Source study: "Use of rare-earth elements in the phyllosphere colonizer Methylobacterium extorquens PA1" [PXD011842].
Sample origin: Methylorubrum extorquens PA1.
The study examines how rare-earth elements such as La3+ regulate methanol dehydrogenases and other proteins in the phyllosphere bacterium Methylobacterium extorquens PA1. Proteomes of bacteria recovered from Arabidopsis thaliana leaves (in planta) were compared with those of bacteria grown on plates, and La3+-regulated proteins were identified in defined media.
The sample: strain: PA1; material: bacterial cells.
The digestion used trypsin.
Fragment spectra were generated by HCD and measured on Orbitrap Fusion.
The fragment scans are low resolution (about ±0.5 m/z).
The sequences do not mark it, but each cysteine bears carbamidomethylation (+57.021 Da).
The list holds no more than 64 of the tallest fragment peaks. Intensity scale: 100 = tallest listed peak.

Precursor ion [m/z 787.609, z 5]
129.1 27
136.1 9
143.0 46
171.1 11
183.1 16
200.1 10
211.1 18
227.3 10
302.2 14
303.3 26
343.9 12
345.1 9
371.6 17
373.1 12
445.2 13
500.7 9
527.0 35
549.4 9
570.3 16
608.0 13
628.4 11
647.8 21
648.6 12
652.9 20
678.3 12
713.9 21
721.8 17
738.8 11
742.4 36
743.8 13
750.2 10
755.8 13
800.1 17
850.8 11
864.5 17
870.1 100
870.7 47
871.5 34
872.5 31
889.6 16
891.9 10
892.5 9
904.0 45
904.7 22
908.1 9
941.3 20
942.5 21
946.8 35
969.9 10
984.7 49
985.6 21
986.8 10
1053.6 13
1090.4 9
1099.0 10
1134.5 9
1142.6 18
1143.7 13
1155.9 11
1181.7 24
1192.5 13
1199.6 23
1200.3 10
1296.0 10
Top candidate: GLMAKPSGEIIETPIISNFKEGLDVLEYFNSTHGAR
Confidence in the match: 99%
Could also be: none close
Modified residues: none
Calculated mass: 3932.9982 Da
Bonds covered: 16 of 35
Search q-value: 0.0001
Protein's organism: Methylorubrum extorquens
Neutral mass: 3933.009 Da
Order not fixed by the main ion series: G1-L2, K5-I10, E12-I15, N18-K20, E21-V25, S31-H33, G34-R36
Marked peaks:
| m/z | ion |
|---|---|
| 136.1 | imm. Y |
| 171.1 | b2 |
| 302.2 | b3 |
| 303.3 | y3 |
| 373.1 | b4 |
| 527.0 | y9^2+ |
| 549.4 | b11^2+ |
| 628.4 | y6 |
| 647.8 | y11^2+ |
| 742.4 | y7 |
| 800.1 | y21^3+ |
| 889.6 | y8 |
| 904.7 | y16^2+ |
| 946.8 | y25^3+ |
| 984.7 | b10 |
| 985.6 | b10 M+1 |
| 1099.0 | y19^2+ |
| 1142.6 | y20^2+ |
| 1181.7 | y10 |
| 1199.6 | y21^2+ |